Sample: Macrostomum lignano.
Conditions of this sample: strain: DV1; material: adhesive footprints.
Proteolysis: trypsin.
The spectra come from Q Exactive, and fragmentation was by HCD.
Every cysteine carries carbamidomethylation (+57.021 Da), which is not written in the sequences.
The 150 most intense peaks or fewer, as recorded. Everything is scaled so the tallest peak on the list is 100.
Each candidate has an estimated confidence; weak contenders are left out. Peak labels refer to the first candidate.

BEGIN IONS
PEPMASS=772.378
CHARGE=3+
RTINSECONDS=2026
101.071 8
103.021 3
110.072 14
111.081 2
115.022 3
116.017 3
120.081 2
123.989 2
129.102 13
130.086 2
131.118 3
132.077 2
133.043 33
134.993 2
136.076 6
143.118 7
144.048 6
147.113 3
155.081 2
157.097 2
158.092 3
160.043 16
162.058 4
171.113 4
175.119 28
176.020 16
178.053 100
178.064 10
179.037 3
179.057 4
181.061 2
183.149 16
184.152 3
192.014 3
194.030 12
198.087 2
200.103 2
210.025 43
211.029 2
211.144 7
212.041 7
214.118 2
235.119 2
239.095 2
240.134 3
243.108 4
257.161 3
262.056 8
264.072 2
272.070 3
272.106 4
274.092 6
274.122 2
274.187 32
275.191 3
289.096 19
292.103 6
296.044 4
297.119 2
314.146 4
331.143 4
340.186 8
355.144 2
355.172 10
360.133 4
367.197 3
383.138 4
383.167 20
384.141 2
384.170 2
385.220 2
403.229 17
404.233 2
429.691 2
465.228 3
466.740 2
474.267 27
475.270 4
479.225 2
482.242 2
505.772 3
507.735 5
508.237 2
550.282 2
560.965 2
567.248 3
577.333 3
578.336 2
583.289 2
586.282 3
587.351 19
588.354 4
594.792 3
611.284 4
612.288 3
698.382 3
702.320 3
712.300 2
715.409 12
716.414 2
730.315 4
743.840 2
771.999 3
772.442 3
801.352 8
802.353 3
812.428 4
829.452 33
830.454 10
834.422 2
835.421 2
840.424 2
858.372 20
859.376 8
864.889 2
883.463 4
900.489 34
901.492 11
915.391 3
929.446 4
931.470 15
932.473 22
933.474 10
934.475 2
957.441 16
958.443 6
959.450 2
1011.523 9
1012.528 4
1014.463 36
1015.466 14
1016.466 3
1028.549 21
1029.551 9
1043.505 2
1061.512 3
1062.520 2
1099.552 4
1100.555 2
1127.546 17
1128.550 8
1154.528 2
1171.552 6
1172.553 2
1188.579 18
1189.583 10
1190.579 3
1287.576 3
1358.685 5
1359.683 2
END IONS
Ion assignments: 175.119 [y1+], 274.187 [y2+], 403.229 [y3+], 474.267 [y4+], 587.351 [y5+], 715.409 [y6+], 829.452 [y7+], 900.489 [y8+], 1028.549 [y9+], 1188.579 [y10+], 594.792 [y10++], 1358.685 [y12+], 383.167 [b4+], 567.248 [b6+], 730.315 [b7+], 801.352 [b8+], 858.372 [b9+], 429.691 [b9++], 957.441 [b10+], 479.225 [b10++], 1014.463 [b11+], 507.735 [b11++], 1127.546 [b12+], 1287.576 [b13+], 743.840 [b15++], 864.889 [b17++], 158.092 [y1-NH3+], 257.161 [y2-NH3+], 385.220 [y3-H2O+], 698.382 [y6-NH3+], 812.428 [y7-NH3+], 883.463 [y8-NH3+], 1011.523 [y9-NH3+], 505.772 [y9-H2O++], 1171.552 [y10-NH3+], 586.282 [y10-NH3++], 712.300 [b7-H2O+], 355.172 [a4+], 702.320 [a7+], 929.446 [a10+], 1099.552 [a12+], 129.102 [internal GV-CO], 143.118 [internal GL-CO], 157.097 [internal GV], 171.113 [internal GL], 200.103 [internal QA], 214.118 [internal GVG], 235.119 [internal HP], 243.108 [internal NQ], 274.122 [internal LC], 289.096 [internal CQ], 314.146 [internal QAN], 331.143 [internal GLC], 360.133 [internal CQA], 101.071 [Imm-Q], 110.072 [Imm-H], 133.043 [Imm-C(cam)], 136.076 [Imm-Y], 275.191 [y2+ isotope], 384.170 [b4+ isotope], 404.233 [y3+ isotope], 475.270 [y4+ isotope], 508.237 [b11++ isotope], 588.354 [y5+ isotope], 716.414 [y6+ isotope], 802.353 [b8+ isotope], 830.454 [y7+ isotope], 859.376 [b9+ isotope], 901.492 [y8+ isotope], 958.443 [b10+ isotope], 959.450 [b10+ 2nd isotope], 1012.528 [y9-NH3+ isotope], 1015.466 [b11+ isotope], 1016.466 [b11+ 2nd isotope], 1029.551 [y9+ isotope], 1100.555 [a12+ isotope], 1128.550 [b12+ isotope], 1172.553 [y10-NH3+ isotope], 1189.583 [y10+ isotope], 1190.579 [y10+ 2nd isotope], 1359.683 [y12+ isotope]
Proposed sequence: SSAHPSYAGVGLCQANQLAEVR
Confidence in the match: 0.99
Monoisotopic mass: 2314.1124 Da
Matched intensity: 61%
Bond coverage: 17 of 21
Source protein: VWFD domain-containing protein (BOX15_Mlig008746g1, A0A267ELT1)
Residues: 1409-1430
Organism: Macrostomum lignano